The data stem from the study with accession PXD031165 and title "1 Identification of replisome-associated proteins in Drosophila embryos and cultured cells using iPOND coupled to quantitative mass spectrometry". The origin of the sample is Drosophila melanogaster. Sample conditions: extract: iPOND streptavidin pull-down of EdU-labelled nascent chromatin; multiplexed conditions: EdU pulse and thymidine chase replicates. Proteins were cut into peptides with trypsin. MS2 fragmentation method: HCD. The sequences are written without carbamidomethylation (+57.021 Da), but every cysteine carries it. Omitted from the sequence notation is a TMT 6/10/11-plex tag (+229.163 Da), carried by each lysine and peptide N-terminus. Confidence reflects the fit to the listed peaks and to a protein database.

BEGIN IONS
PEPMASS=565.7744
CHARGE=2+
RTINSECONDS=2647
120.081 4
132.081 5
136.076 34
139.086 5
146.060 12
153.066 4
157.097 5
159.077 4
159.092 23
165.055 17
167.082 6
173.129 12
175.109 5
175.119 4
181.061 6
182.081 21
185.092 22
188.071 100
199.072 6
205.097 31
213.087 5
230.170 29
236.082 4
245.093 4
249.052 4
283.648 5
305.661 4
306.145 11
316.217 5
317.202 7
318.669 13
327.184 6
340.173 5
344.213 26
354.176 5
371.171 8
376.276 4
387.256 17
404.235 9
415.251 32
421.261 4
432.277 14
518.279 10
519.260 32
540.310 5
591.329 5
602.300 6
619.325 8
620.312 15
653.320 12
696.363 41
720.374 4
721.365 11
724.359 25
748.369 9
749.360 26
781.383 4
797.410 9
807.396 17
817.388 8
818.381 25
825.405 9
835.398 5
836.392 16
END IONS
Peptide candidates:
* SSN[+0.9840]TESLY (confident)
Molecular formula: C45[13C]4H76N9[15N]O20
Calculated mass: 1129.5342 Da
Precursor mass error: +0.1 ppm
Cleavages seen: 7 of 7
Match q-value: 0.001
Precursor neutral mass: 1129.534 Da
Order taken from the database: none
Assignments:
y1	182.08
b1	317.20
b2	404.24
b3	519.26
b4	620.31
b5	749.36
b6	836.39
b4-H2O	602.30
b6-H2O	818.38
imm. Y	136.08
intact tag	230.17